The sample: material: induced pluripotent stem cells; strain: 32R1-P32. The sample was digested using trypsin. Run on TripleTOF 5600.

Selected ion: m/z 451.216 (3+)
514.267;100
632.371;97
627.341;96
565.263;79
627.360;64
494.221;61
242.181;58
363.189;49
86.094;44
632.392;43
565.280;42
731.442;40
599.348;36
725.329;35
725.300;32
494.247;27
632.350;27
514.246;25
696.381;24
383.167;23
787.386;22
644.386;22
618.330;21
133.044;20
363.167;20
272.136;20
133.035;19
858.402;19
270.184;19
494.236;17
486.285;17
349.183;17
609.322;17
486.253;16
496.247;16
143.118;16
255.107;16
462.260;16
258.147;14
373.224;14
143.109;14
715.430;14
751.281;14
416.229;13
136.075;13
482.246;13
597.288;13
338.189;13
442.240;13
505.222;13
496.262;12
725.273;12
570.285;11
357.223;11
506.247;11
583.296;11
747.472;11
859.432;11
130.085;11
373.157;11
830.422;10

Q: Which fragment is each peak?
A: y3 (363.189), y4 (494.221), y5 (565.263), y6 (725.300), b2 (272.136), b4 (514.267), b5 (627.341), b6 (787.386), b7 (858.402), y1-17 (130.085), y2-18 (258.147), b2-17 (255.107), b4-18 (496.247), a3 (357.223), a5 (599.348), a7 (830.422), L/I immonium (86.094), C(cam) immonium (133.044)

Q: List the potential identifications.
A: {"DRIELC[Carbamidomethyl]AMSEK": "99%"}